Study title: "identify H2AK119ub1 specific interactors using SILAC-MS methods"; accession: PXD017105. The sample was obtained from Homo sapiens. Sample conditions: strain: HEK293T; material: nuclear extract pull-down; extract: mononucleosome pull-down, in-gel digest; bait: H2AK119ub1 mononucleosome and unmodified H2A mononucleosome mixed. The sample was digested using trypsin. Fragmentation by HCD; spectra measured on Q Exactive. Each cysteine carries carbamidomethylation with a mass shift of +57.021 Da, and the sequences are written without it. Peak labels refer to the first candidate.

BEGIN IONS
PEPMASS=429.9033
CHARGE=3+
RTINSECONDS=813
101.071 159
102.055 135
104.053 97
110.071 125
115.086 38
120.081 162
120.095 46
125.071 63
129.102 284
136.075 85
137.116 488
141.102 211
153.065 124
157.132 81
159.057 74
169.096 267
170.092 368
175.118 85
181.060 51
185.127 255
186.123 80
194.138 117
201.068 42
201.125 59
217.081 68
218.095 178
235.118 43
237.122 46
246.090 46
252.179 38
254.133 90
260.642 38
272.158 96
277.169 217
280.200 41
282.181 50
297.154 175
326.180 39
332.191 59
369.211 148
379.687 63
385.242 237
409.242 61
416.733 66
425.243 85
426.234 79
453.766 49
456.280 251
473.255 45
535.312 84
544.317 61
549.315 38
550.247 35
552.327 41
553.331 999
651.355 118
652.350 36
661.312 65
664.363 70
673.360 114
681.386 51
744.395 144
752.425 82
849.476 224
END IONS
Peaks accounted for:
185.127,y1 +R[Label:13C(6)15N(4)]
272.158,y2 +S
385.242,y3 +L
456.280,y4 +A
553.331,y5 +P
277.169,y5 2+
681.386,y6 +Q
752.425,y7 +A
849.476,y8 +P
425.243,y8 2+
246.090,b2 +NM
664.363,y6-NH3
332.191,y6-H2O 2+
416.733,y8-NH3 2+
218.095,a2
282.181,int(PAL)
297.154,int(PAQ)
369.211,int(PALS)
101.071,immonium Q
104.053,immonium M
Plausible peptides:
  NMGK[Label:13C(6)15N(2)]PAQPALSR[Label:13C(6)15N(4)] (confidence 0.99)
Theoretical neutral mass: 1286.6884 Da
Mass error: -0.3 ppm
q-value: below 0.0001
Protein: RNA cytidine acetyltransferase (NAT10, Q9H0A0)
Residues: 799-810
Organism: Homo sapiens
Stretches of unproven order: N1-M2, G3-K4